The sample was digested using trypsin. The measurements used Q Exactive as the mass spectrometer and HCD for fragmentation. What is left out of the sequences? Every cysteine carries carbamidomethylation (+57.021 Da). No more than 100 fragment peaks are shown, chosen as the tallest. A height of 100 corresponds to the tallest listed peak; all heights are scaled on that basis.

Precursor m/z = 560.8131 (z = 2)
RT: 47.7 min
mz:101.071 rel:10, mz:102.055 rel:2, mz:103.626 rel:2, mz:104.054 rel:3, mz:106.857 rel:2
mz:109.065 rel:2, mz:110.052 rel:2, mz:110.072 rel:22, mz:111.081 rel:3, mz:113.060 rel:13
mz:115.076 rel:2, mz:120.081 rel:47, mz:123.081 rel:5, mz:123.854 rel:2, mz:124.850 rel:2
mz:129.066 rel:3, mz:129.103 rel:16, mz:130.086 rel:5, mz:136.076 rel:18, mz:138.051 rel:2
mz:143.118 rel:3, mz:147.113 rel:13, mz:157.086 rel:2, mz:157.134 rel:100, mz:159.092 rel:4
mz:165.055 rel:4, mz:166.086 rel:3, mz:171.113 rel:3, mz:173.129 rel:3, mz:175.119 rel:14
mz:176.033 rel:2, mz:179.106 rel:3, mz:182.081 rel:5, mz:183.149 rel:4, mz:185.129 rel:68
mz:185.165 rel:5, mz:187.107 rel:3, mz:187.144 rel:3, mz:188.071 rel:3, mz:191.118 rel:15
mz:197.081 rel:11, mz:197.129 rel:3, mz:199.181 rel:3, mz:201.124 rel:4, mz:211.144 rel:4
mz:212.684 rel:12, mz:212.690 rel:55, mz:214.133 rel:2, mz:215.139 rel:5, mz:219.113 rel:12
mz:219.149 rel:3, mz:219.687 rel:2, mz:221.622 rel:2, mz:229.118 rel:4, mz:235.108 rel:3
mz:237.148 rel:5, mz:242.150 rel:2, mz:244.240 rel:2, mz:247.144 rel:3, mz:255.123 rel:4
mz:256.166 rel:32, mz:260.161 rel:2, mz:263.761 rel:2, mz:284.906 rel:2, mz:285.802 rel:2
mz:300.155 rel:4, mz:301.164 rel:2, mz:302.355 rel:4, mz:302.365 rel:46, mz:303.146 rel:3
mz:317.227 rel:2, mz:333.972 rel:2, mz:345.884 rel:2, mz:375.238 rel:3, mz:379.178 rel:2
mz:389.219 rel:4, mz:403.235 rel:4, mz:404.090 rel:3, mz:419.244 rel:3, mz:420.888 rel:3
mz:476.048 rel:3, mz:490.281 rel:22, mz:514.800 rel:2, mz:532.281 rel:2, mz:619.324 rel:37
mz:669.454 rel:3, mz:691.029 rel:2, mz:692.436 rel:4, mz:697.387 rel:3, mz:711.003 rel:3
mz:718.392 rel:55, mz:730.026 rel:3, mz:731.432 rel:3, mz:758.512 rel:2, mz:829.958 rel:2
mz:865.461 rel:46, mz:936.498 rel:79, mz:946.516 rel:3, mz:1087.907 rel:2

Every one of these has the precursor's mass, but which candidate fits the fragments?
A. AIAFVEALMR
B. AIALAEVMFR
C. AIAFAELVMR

A, that is, AIAFVEALMR. Matched b and y ion counts: 11 for A, 6 for B and 8 for C.

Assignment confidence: near certain
Annotated peaks: 157.134 -> a(2) | 936.498 -> y(8) | 185.129 -> b(2) | 718.392 -> y(6) | 120.081 -> imm(F) | 865.461 -> y(7) | 619.324 -> y(5) | 256.166 -> b(3) | 490.281 -> y(4) | 191.118 -> int AF-CO | 175.119 -> y(1) | 219.113 -> int AF | 229.118 -> int VE | 201.124 -> int VE-CO | 403.235 -> b(4) | 300.155 -> int VEA | 104.054 -> imm(M) | 946.516 -> b(9) | 247.144 -> int FV | 219.149 -> int FV-CO | 375.238 -> a(4) | 419.244 -> y(3) | 102.055 -> imm(E)